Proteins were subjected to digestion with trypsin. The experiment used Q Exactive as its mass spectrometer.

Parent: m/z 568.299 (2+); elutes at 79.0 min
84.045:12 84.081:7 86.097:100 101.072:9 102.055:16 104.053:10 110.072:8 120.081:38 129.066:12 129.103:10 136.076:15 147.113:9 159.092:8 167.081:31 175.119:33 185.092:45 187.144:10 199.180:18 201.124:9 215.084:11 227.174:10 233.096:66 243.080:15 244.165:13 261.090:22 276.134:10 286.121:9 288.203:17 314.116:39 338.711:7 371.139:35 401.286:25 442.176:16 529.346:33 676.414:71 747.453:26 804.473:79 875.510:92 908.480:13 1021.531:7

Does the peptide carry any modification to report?
No, there is none to report.

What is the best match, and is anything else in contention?
EMAGAFQLLR
Probability correct: 0.99

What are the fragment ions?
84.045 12 E-H2O immonium
84.081 7 n/a
86.097 100 L/I immonium
101.072 9 Q immonium
102.055 16 a1
104.053 10 M immonium
110.072 8 n/a
120.081 38 F immonium
129.066 12 internal-AG
129.103 10 n/a
136.076 15 n/a
147.113 9 n/a
159.092 8 n/a
167.081 31 n/a
175.119 33 y1
185.092 45 n/a
187.144 10 n/a
199.180 18 internal-LL-CO
201.124 9 n/a
215.084 11 n/a
227.174 10 internal-LL
233.096 66 a2
243.080 15 b2-H2O
244.165 13 n/a
261.090 22 b2
276.134 10 internal-FQ
286.121 9 n/a
288.203 17 y2
314.116 39 b3-H2O
338.711 7 y5²⁺
371.139 35 b4-H2O
401.286 25 y3
442.176 16 b5-H2O
529.346 33 y4
676.414 71 y5
747.453 26 y6
804.473 79 y7
875.510 92 y8
908.480 13 n/a
1021.531 7 n/a

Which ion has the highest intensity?
The peak at m/z 86.097 is the ion L/I immonium, which here means the immonium ion of leucine or isoleucine.